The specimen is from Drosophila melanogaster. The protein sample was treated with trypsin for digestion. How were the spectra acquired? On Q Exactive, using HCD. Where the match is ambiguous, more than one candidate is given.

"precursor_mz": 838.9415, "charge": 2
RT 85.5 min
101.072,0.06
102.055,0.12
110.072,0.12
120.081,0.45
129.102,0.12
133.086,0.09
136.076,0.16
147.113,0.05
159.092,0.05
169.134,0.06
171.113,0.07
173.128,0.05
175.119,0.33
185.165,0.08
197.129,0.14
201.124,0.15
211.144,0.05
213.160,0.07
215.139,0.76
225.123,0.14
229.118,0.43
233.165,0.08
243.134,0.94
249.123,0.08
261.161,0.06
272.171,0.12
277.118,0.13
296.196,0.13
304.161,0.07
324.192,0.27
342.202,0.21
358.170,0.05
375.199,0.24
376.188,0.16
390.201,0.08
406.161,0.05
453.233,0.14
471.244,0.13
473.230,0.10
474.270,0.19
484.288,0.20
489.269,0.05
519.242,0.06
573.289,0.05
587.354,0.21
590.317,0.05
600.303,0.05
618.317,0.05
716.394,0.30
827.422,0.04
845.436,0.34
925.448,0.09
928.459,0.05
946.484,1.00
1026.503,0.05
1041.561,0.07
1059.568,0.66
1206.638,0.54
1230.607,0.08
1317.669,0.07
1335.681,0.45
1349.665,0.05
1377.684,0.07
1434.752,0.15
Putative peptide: ELVEFLTEEIVAER (high, 99%)
Mods: none
Formula: C75H121N17O26
Theoretical neutral mass: 1675.8669 Da
Error: +0.9 ppm
Explained intensity: 82%
Residues whose order the peaks leave open: E1-L2
Peak annotations:
101.072,0.06 <?>
102.055,0.12 <a1>
110.072,0.12 <?>
120.081,0.45 <imm F>
129.102,0.12 <?>
133.086,0.09 <?>
136.076,0.16 <?>
147.113,0.05 <?>
159.092,0.05 <?>
169.134,0.06 <?>
171.113,0.07 <internal VA>
173.128,0.05 <?>
175.119,0.33 <y1>
185.165,0.08 <internal LV-CO>
197.129,0.14 <?>
201.124,0.15 <internal VE-CO>
211.144,0.05 <?>
213.160,0.07 <internal LV>
215.139,0.76 <a2>
225.123,0.14 <b2-H2O>
229.118,0.43 <internal VE>
233.165,0.08 <internal FL-CO>
243.134,0.94 <b2>
249.123,0.08 <internal EF-CO>
261.161,0.06 <internal FL>
272.171,0.12 <?>
277.118,0.13 <internal EF>
296.196,0.13 <?>
304.161,0.07 <y2>
324.192,0.27 <b3-H2O>
342.202,0.21 <b3>
358.170,0.05 <y3-NH3>
375.199,0.24 <y3>
376.188,0.16 <internal VEF>
390.201,0.08 <internal EFL>
406.161,0.05 <?>
453.233,0.14 <b4-H2O>
471.244,0.13 <b4>
473.230,0.10 <?>
474.270,0.19 <y4>
484.288,0.20 <?>
489.269,0.05 <internal LVEF>
519.242,0.06 <?>
573.289,0.05 <?>
587.354,0.21 <y5>
590.317,0.05 <a5>
600.303,0.05 <b5-H2O>
618.317,0.05 <b5>
716.394,0.30 <y6>
827.422,0.04 <y7-H2O>
845.436,0.34 <y7>
925.448,0.09 <?>
928.459,0.05 <?>
946.484,1.00 <y8>
1026.503,0.05 <?>
1041.561,0.07 <y9-H2O>
1059.568,0.66 <y9>
1206.638,0.54 <y10>
1230.607,0.08 <?>
1317.669,0.07 <y11-H2O>
1335.681,0.45 <y11>
1349.665,0.05 <?>
1377.684,0.07 <?>
1434.752,0.15 <y12>